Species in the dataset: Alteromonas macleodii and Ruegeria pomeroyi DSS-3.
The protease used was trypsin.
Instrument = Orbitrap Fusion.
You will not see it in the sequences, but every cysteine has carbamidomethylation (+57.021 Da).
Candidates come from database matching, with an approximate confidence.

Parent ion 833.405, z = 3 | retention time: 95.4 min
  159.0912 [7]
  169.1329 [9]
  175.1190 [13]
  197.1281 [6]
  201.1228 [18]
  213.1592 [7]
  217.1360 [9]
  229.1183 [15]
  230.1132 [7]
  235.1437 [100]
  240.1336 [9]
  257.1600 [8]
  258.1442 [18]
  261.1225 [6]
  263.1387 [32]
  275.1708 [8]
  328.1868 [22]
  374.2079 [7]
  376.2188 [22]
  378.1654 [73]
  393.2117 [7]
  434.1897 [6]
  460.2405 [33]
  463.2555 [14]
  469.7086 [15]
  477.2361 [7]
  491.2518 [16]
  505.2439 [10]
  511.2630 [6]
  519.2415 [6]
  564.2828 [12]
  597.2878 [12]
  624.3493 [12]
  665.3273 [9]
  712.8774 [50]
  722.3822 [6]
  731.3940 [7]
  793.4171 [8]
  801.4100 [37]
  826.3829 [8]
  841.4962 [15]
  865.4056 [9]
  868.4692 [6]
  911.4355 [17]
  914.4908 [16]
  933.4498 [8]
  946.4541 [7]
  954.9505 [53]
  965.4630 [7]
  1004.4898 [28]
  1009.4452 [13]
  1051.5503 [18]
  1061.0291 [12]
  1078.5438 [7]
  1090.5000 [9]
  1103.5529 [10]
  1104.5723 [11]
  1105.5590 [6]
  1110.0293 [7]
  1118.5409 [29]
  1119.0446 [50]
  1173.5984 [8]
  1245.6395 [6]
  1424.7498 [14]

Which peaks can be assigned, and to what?
275.1708 is y2, 376.2188 is y3, 564.2828 is y5, 665.3273 is y6, 865.4056 is y8, 826.3829 is y15++, 911.4355 is y17++, 954.9505 is y18++, 1004.4898 is y19++, 1061.0291 is y20++, 1118.5409 is y21++, 263.1387 is b2, 378.1654 is b3, 491.2518 is b4, 257.1600 is y2-H2O, 258.1442 is y2-NH3, 1110.0293 is y21-NH3++, 235.1437 is a2, 463.2555 is a4, 201.1228 is internal-DL-CO, 213.1592 is internal-LV, 229.1183 is internal-DL, 230.1132 is internal-TQ, 328.1868 is internal-VDL, 1119.0446 is y21++ isotope

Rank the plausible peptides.
YVDLVSGIAVRDETDEATGMTQK (99%)

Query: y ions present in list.
y2, y3, y5, y6, y8, y15, y17, y18, y19, y20 and y21.

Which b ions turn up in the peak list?
b2, b3 and b4.